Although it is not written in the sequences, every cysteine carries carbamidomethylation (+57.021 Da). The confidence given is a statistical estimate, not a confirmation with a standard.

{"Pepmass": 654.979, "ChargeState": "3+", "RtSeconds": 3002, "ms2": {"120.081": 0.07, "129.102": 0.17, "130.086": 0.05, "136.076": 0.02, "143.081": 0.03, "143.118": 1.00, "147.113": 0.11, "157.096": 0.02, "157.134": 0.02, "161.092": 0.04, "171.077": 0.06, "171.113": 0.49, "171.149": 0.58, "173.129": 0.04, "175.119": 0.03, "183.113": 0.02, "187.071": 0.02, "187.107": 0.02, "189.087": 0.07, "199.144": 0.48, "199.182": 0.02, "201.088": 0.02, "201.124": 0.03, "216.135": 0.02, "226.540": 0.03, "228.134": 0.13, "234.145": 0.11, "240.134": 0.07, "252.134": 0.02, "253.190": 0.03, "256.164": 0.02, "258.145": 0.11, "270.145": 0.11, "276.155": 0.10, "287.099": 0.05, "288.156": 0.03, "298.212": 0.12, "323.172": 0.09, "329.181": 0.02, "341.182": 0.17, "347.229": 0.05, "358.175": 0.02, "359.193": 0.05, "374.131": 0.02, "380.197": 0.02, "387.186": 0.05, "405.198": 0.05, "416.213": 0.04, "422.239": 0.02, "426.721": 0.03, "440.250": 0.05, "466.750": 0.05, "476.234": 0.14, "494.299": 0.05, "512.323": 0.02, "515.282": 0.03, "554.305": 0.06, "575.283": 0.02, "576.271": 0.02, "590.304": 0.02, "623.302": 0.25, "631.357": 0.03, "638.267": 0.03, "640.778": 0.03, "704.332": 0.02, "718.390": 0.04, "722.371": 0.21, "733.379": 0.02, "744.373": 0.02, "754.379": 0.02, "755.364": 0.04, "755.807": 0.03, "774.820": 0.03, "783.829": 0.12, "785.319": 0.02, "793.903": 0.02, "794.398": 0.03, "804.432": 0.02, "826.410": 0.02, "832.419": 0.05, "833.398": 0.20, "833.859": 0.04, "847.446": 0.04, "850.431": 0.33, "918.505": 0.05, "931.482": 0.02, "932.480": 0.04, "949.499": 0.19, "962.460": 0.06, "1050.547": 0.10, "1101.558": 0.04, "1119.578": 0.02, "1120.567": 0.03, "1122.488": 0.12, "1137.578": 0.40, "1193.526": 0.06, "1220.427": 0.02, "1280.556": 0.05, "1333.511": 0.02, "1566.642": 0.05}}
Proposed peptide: VVVVGGGDSACDESHFLSK
Reliability: secure, 99%
Other contenders: none
Modifications: only the fixed ones
Theoretical neutral mass: 1961.9153 Da
Bonds covered: 13 of 18
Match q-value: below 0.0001
Protein match: Thioredoxin reductase (Ferpe_1185, H9UCN5)
Order not fixed by the main ion series: G5-D8, D12-E13
Annotated peaks: 120.08 -> F immonium; 129.10 -> y1-H2O; 130.09 -> y1-NH3; 147.11 -> y1; 171.15 -> a2; 199.14 -> b2; 216.14 -> y2-H2O; 234.15 -> y2; 256.16 -> VVG internal; 287.10 -> GGGD internal; 298.21 -> b3; 347.23 -> y3; 494.30 -> y4; 631.36 -> y5; 640.78 -> y11^2+; 718.39 -> y6; 774.82 -> y15-H2O^2+; 783.83 -> y15^2+; 962.46 -> y8; 1122.49 -> y9; 1193.53 -> y10; 1280.56 -> y11; 1566.64 -> y15

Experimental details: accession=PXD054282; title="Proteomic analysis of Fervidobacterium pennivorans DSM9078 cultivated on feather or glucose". The sample under study is from Fervidobacterium pennivorans DSM 9078. Recorded for this sample: strain: DSM 9078; genome: CP003260. Digestion of the proteins employed trypsin. Acquired on Orbitrap Exploris 480.